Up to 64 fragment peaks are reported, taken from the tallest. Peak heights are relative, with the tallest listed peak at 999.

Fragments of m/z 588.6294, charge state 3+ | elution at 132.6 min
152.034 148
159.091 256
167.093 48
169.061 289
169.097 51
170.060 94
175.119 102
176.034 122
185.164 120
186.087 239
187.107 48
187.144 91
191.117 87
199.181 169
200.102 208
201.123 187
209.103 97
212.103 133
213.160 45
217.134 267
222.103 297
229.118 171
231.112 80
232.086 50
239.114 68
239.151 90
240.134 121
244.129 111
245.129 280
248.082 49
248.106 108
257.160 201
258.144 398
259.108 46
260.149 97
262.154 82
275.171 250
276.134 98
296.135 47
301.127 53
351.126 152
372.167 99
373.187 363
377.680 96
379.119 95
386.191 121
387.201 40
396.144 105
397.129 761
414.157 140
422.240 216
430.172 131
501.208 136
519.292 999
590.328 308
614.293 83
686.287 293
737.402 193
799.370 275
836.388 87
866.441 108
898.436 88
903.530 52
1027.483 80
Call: GQEYHAIVEFAPFQK
ID confidence: 0.99
Modified residues: none; Monoisotopic mass: 1762.8679 Da; Mass error: -0.8 ppm; Explained intensity: 46%; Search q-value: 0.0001; Source protein: UPF3 regulator of nonsense transcripts homolog B (yeast) (Upf3b, Q3ULL6); Residues: 124-138; Order not shown by the fragments: G1-Q2, E3-A6, Q14-K15
Interpreted peaks:
ion	m/z
b2-NH3	169.061
b2	186.087
y2-H2O	257.160
y2-NH3	258.144
y4^2	260.149
y2	275.171
int. YHA	372.167
int. PFQ	373.187
y3	422.240
int. EYH	430.172
int. EYHA	501.208
y4	519.292
y5	590.328
b11-H2O^2	614.293
b6	686.287
y6	737.402
b7	799.370
y7	866.441
b8	898.436
b9	1027.483

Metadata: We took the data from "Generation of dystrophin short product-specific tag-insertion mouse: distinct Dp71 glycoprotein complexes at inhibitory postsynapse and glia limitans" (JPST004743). Sample source (organism): Mus musculus. Digestion enzyme: trypsin. MS/MS on Q Exactive, fragmentation by HCD.